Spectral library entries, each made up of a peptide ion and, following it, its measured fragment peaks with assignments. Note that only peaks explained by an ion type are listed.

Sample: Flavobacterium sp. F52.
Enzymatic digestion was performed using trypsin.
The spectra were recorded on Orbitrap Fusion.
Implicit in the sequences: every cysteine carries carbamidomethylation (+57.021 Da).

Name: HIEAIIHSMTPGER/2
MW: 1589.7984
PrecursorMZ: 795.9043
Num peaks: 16
223.156 42 a2
380.191 51 b3
451.228 78 b4
458.232 33 y4
564.311 93 b5
649.398 20 a6
677.394 27 b6
690.328 23 y6
727.383 22 y13^2
777.361 100 y7
786.899 98 prec-H2O^2
814.456 17 b7
914.415 73 y8
1027.492 40 y9
1340.654 18 y12
1341.662 27 y12 iso1
Estimated probability: 0.99

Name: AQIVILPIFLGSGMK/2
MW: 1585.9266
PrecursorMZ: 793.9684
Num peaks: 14
313.188 54 b3
384.259 12 a4
412.255 46 b4
479.225 12 y5
497.343 8 a5
508.320 6 b5-NH3
525.338 49 b5
592.305 5 y6
621.393 6 b6-NH3
638.419 16 b6
739.383 6 y7
949.514 100 y9
1062.600 38 y10
1175.683 17 y11
Estimated probability: 0.99

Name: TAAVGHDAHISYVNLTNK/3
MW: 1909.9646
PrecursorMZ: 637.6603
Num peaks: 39
244.128 15 b3
345.177 7 y3-NH3
362.203 6 y3
430.702 42 b9^2
487.242 21 b10^2
521.754 13 b11-H2O^2
530.759 10 b11^2
556.621 14 y15^3
580.297 44 y16^3
589.328 23 y5
603.285 11 b12-H2O^2
603.977 14 y17^3
604.310 18 y17^3 iso1
612.288 9 b12^2
630.338 16 y11^2
631.658 11 prec-H2O^3
631.990 15 prec-NH3^3
652.303 11 b7
661.825 13 b13^2
687.852 9 y12^2
688.395 19 y6
705.331 8 b8-H2O
718.848 10 b14^2
719.350 16 b14^2 iso1
723.340 12 b8
756.380 18 y13^2
775.887 9 y14-H2O^2
784.890 76 y14^2
785.394 96 y14^2 iso1
825.918 8 b16^2
834.424 56 y15^2
851.459 21 y7
860.397 27 b9
861.431 11 y16-NH3^2
869.944 64 y16^2
870.446 100 y16^2 iso1
905.468 11 y17^2
938.489 60 y8
1051.583 6 y9
Estimated probability: 0.99

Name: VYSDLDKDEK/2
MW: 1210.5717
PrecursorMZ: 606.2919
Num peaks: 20
235.145 18 a2
258.143 8 y2-H2O
263.141 4 b2
431.179 3 int(SDLD)
431.707 2 y7^2
475.229 12 y8^2
501.264 3 y4-H2O
519.277 17 y4
547.751 3 y9-H2O^2
556.758 24 y9^2
597.286 5 prec-H2O^2
597.785 8 prec-NH3^2
616.302 2 y5-H2O
634.297 12 y5
747.384 13 y6
862.410 17 y7
931.425 7 y8-H2O
936.423 3 b8
949.444 100 y8
1112.510 11 y9
Estimated probability: 0.99

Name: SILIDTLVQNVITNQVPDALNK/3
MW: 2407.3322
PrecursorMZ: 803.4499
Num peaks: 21
314.209 13 b3
457.238 7 int(ITNQ)
542.314 9 b5
550.300 8 y10^2
625.350 6 b6-H2O
643.362 11 b6
657.353 100 y6
738.434 5 b7-H2O
756.422 28 y7
768.910 3 y14-NH3^2
777.420 6 y14^2
797.767 3 prec-NH3^3
818.443 5 y15-NH3^2
826.956 6 y15^2
855.513 10 b8
867.468 4 y8-NH3
884.495 7 y8
998.528 9 y9
1097.622 3 b10
1099.574 22 y10
1212.653 5 y11
Estimated probability: 0.99